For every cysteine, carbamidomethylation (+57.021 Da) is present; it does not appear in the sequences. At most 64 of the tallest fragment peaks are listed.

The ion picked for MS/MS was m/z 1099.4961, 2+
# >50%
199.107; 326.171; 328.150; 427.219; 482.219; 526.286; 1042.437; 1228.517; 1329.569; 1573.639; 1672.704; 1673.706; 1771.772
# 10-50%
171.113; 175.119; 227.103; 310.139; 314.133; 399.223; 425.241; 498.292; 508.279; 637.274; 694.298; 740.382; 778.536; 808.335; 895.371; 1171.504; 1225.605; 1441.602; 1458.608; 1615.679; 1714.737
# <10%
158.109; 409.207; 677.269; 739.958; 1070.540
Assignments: [(175.12, "y1"), (482.22, "y3"), (694.30, "y5"), (808.34, "y6"), (895.37, "y7"), (1042.44, "y8"), (1228.52, "y9"), (1329.57, "y10"), (1458.61, "y11"), (1573.64, "y12"), (1672.70, "y13"), (1771.77, "y14"), (199.11, "b2"), (328.15, "b3"), (427.22, "b4"), (526.29, "b5"), (740.38, "b7"), (677.27, "y5-17"), (310.14, "b3-18"), (409.21, "b4-18"), (508.28, "b5-18"), (171.11, "a2"), (399.22, "a4"), (498.29, "a5"), (227.10, "internal-PE"), (326.17, "internal-PEV"), (425.24, "internal-PEVV"), (1673.71, "y13 iso1")]
Likeliest peptide: TPEVVVDETWFSNPDFCR (prob. 0.99)
Modifications: only the fixed ones | Elemental formula: C98H140N24O32S | Theoretical neutral mass: 2196.9786 Da | Mass error: -0.4 ppm | From protein: NAD-dependent epimerase/dehydratase domain-containing protein (KK1_021649, A0A151TLU7) | Species: Cajanus cajan | Precursor neutral mass: 2196.978 Da

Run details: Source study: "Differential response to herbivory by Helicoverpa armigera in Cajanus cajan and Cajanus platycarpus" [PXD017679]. The sample was obtained from Cajanus cajan. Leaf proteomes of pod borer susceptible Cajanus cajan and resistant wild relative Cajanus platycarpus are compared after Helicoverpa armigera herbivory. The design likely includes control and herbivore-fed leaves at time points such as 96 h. The sample: material: leaf. Enzymatic digestion was performed using trypsin. Spectra were acquired on Q Exactive HF.